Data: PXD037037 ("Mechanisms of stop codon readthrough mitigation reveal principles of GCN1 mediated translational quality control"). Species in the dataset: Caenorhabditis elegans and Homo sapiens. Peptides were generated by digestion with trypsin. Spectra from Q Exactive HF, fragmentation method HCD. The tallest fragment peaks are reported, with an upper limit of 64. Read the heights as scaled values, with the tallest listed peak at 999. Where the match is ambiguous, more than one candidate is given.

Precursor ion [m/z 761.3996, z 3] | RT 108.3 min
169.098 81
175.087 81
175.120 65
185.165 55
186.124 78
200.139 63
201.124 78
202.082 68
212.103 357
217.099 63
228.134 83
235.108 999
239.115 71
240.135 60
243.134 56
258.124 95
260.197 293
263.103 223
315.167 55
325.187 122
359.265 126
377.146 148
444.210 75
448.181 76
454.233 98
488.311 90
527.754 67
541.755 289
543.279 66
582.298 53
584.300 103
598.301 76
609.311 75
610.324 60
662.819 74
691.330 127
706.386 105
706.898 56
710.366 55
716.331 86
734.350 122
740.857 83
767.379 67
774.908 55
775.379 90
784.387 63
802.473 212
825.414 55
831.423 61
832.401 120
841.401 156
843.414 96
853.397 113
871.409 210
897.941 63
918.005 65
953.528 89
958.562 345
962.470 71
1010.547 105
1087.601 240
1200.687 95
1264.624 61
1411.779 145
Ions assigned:
  200.14 int NI-CO
  202.08 int SN
  212.10 int PN
  228.13 int NI
  235.11 a2
  239.12 int TH
  243.13 int IE
  260.20 y2
  263.10 b2
  315.17 int SNL
  325.19 int PNI
  359.27 y3
  377.15 b3
  444.21 int SNLE
  448.18 b4
  454.23 int PNIE
  488.31 y4
  541.76 b9^2
  598.30 b10^2
  610.32 int PNIEGV
  662.82 b11^2
  691.33 b12^2
  706.39 y13^2
  716.33 b6-H2O
  734.35 b6
  740.86 b13^2
  775.38 b14-H2O^2
  784.39 b14^2
  802.47 y7
  832.40 b15-H2O^2
  841.40 b15^2
  843.41 a7
  853.40 b7-H2O
  871.41 b7
  897.94 b16^2
  918.01 y16^2
  953.53 y17^2
  958.56 y9
  962.47 b17^2
  1010.55 y18^2
  1087.60 y10
  1200.69 y11
  1411.78 y13
Candidate sequences:
- DFNAK(cam)THPNIEGVSNLEVIK	0.70
- another sequence or form	0.30
Observed mass: 2281.177 Da